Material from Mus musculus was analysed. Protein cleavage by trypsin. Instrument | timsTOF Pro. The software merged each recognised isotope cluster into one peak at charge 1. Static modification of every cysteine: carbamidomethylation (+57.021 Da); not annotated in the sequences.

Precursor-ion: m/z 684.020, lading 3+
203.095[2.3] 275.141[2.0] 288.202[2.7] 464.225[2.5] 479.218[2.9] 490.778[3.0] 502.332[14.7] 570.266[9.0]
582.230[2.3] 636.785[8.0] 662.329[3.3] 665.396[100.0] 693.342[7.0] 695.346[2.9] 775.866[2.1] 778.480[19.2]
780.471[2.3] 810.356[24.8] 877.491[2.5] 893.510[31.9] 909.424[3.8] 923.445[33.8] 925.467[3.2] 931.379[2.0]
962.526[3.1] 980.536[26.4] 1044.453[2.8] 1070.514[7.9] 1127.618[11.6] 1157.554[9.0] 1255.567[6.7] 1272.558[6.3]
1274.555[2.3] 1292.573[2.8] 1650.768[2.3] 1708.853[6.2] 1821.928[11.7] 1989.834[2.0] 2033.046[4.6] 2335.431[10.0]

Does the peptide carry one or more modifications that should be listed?
Yep: hydroxyisobutyrylation on K14.

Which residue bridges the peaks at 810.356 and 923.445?
Difference 113.089, in line with leucine or isoleucine (L/I) (residue mass 113.084).

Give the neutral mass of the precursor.
It is 2049.038 Da, since (m/z − 1.00728) × 3 gives that value.

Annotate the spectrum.
288.202 y2, 502.332 y3, 665.396 y4, 778.480 y5, 893.510 y6, 980.536 y7, 490.778 y7 2+, 1127.618 y8, 1708.853 y13, 1821.928 y14, 810.356 b7, 923.445 b8, 1070.514 b9, 1157.554 b10, 1272.558 b11, 636.785 b11 2+, 693.342 b12 2+, 962.526 y7-H2O, 570.266 b10-H2O 2+

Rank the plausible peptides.
DLISHDELFSDIYK[+86.0368]IR - 90%

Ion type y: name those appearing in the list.
y2, y3, y4, y5, y6, y7, y8, y13 and y14.